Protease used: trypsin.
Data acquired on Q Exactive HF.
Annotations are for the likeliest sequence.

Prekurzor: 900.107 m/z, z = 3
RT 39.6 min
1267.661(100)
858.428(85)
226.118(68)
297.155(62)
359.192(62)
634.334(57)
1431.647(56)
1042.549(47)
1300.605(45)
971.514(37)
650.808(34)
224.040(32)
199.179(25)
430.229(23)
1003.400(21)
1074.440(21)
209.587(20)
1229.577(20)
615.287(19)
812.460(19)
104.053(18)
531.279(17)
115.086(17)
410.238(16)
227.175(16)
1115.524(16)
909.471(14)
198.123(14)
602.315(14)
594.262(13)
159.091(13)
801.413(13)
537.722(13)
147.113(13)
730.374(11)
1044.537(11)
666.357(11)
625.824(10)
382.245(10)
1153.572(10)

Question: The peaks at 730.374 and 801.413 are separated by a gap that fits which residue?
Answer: A residue mass of 71.037, that of alanine (A), matches the observed gap of 71.039.

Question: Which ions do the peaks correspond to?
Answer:
147.113 y1+
359.192 y3+
430.229 y4+
531.279 y5+
602.315 y6+
730.374 y7+
801.413 y8+
858.428 y9+
971.514 y10+
1042.549 y11+
1267.661 y13+
634.334 y13++
227.175 b2+
1115.524 b11+
1229.577 b12+
615.287 b12++
1300.605 b13+
650.808 b13++
1431.647 b14+
1153.572 y12-NH3+
625.824 y13-NH3++
199.179 a2+
198.123 PQ-CO internal
226.118 PQ internal
297.155 PQA internal
410.238 PQAI internal
104.053 M immonium

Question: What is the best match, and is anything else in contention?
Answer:
1. LLGSFNHGSMANAMPQAIGAQATAPDK (high)